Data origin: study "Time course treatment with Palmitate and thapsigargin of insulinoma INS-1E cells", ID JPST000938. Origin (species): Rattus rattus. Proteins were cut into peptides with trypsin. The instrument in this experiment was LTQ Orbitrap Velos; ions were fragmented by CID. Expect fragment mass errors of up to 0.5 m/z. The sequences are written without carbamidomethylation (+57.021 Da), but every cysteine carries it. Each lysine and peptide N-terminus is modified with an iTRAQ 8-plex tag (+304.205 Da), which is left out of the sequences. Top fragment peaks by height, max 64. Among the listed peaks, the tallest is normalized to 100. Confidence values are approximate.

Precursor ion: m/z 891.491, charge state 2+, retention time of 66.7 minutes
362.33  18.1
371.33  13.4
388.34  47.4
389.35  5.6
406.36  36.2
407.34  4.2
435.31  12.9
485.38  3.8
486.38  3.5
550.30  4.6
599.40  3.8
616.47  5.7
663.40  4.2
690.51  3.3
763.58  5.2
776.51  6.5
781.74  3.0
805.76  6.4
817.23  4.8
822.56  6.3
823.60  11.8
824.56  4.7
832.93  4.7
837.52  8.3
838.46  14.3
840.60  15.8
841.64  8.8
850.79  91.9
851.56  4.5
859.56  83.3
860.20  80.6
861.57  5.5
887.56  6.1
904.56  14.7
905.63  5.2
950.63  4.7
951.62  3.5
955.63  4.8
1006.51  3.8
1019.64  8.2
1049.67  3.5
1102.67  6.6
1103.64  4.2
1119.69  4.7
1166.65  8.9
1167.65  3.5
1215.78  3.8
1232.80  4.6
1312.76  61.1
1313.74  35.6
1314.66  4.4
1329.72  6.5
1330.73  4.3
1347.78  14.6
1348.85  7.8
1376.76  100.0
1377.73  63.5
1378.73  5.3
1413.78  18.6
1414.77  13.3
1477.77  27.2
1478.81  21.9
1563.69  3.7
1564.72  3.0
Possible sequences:
- TPLFDQIIDM(+15.99)LR (0.99)
Modified residues: oxidation on M10 | Chemical formula: C73[13C]7H132N19[15N]O23S | Monoisotopic mass: 1780.9700 Da | Cleavages seen: 8 of 11 | Protein: Delta-1-pyrroline-5-carboxylate synthase (Aldh18a1, A0A8I6AAN3) | Observed mass: 1780.967 Da
Ion assignments:
406.36,b1
407.34,b1 iso1
435.31,y3
485.38,b2-H2O
550.30,y4
599.40,b3-NH3
616.47,b3
663.40,y5
763.58,b4
776.51,y6
861.57,b5-NH3
887.56,y7-NH3
904.56,y7
905.63,y7 iso1
1006.51,b6
1019.64,y8
1102.67,b7-NH3
1103.64,b7-NH3 iso1
1119.69,b7
1166.65,y9
1167.65,y9 iso1
1215.78,b8-NH3
1232.80,b8
1329.72,b9-H2O
1347.78,b9
1348.85,b9 iso1
1376.76,y11
1377.73,y11 iso1
1477.77,b10-NH3
1478.81,b10-NH3 iso1